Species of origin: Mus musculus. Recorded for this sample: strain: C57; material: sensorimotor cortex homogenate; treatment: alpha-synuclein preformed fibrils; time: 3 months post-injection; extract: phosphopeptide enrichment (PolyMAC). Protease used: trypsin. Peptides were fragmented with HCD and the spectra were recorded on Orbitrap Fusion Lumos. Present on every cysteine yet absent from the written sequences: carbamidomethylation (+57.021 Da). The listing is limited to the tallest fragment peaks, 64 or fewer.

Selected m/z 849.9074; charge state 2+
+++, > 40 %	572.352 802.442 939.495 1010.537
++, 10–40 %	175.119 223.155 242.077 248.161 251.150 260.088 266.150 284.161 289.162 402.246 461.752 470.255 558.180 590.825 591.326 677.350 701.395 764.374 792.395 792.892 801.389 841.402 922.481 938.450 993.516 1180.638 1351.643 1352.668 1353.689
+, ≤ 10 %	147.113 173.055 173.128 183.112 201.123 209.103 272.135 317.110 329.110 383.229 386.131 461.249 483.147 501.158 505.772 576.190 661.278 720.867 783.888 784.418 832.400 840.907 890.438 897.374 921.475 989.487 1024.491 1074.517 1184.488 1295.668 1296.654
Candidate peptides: {"N(+0.98)GSSGDGIAHTEGILNR": 0.99}
Modifications: deamidation on N1; Calculated mass: 1697.7969 Da; Bond coverage: 15 of 16; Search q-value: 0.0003; Order taken from the database: S4-G5
Annotation:
y1 +R	175.119
y2 +N	289.162
y3 +L	402.246
y5 +GI	572.352
y6 +E	701.395
y7 +T	802.442
y8 +H	939.495
y8(2+)	470.255
y9 +A	1010.537
y9(2+)	505.772
y11 +GI	1180.638
y11(2+)	590.825
y12 +D	1295.668
y16(2+)	792.395
b2 +N(+0.98)G	173.055
b3 +S	260.088
b7	576.190
b10 +IAH	897.374
b13 +TEG	1184.488
y2-NH3	272.135
y8-NH3	922.481
y8-H2O(2+)	461.249
y9-NH3	993.516
y16-NH3(2+)	783.888
b3-H2O	242.077
b4-H2O	329.110
b5-H2O	386.131
b6-H2O	501.158
b7-H2O	558.180
parent-H2O(2+)	840.907
parent-NH3(2+)	841.402
int. AH	209.103
int. SGDG	317.110
y8-H2O(2+) iso1	461.752
y11(2+) iso1	591.326
y16(2+) iso1	792.892